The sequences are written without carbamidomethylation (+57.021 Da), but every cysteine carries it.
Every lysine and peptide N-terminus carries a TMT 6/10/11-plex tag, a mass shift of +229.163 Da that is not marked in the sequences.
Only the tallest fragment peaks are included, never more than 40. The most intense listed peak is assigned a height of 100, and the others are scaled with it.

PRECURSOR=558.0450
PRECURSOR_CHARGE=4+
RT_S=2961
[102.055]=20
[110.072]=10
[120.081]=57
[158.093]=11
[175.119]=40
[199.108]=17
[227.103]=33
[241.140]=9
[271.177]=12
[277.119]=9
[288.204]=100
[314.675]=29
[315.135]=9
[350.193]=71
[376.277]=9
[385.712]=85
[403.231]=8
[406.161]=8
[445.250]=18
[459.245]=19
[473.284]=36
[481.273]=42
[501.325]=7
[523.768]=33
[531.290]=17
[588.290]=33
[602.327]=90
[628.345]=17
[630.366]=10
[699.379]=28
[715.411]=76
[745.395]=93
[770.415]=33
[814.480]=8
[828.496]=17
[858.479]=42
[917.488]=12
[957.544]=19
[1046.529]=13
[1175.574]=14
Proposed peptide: GGHFAAFEEPELLAQDIR
P(correct): 0.99
PTMs: only the fixed ones
Explained intensity: 81%
Bond coverage: 15 of 17
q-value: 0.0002
Protein: Epoxide hydrolase 1 (EPHX1, P07099)
Neutral mass: 2228.151 Da
Fragment matches: imm E (102.055), imm H (110.072), imm F (120.081), y1-NH3 (158.093), y1 (175.119), internal EP-CO (199.108), internal EP (227.103), b3++ (241.140), y2-NH3 (271.177), internal FE (277.119), y2 (288.204), b4++ (314.675), b5++ (350.193), b6++ (385.712), y3 (403.231), internal FEE (406.161), b7++ (459.245), b3 (481.273), b8++ (523.768), y4 (531.290), b9++ (588.290), y5 (602.327), b4 (628.345), b5 (699.379), y6 (715.411), b6 (770.415), y7 (828.496), b7 (917.488), y8 (957.544), b8 (1046.529), b9 (1175.574)

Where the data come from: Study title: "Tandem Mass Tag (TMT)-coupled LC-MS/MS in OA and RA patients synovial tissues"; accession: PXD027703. Source organism: Homo sapiens. Synovial tissue lysed in SDT buffer (SDS, Tris, DTT), trypsin digestion, TMT labelling, high pH reversed-phase fractionation into fractions, LC-MS/MS on Q Exactive. Experimental condition: run type: fraction series; material: synovial tissue; mixed groups: rheumatoid arthritis pools and osteoarthritis pools; extract: high pH reversed-phase peptide fraction. Protease for the digest: trypsin. Instrument: Q Exactive; fragmentation: HCD.